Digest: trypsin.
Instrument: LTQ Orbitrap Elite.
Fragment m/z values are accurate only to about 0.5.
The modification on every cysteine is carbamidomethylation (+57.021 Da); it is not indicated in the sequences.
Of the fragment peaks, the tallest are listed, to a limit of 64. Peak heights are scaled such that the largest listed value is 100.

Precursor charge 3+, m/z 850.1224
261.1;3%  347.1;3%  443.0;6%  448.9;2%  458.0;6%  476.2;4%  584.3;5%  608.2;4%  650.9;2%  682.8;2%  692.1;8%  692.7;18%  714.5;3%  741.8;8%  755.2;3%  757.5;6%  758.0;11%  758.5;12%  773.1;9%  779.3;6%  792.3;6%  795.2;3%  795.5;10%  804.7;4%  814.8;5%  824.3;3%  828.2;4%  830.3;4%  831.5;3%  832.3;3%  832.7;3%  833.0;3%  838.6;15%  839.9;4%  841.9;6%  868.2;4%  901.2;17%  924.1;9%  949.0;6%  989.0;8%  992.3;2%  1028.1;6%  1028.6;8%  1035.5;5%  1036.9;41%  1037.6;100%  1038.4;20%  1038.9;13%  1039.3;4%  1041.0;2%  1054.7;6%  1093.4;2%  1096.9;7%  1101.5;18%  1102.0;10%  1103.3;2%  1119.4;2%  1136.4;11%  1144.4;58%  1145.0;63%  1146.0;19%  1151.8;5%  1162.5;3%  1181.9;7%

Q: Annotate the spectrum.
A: 261.1 b2 | 476.2 b4 | 692.1 y13²⁺ | 989.0 y18²⁺ | 1035.5 y10 | 1036.9 y19²⁺ | 1037.6 b9 | 1102.0 b20²⁺ | 1144.4 y21²⁺

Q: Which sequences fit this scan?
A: FLSQPFFVAEVFTGSPGKYVSLK
Estimated probability: 99%

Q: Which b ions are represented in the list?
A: b2, b4, b9 and b20.

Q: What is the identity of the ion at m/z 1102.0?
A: It is b20²⁺ at m/z 1102.0: the first 20 residues (FLSQPFFVAEVFTGSPGKYV), charge 2+.

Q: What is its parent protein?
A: ATP synthase subunit beta (atpD, P0ABB6), residues 400 to 422.

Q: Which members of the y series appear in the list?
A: y10, y13, y18, y19 and y21.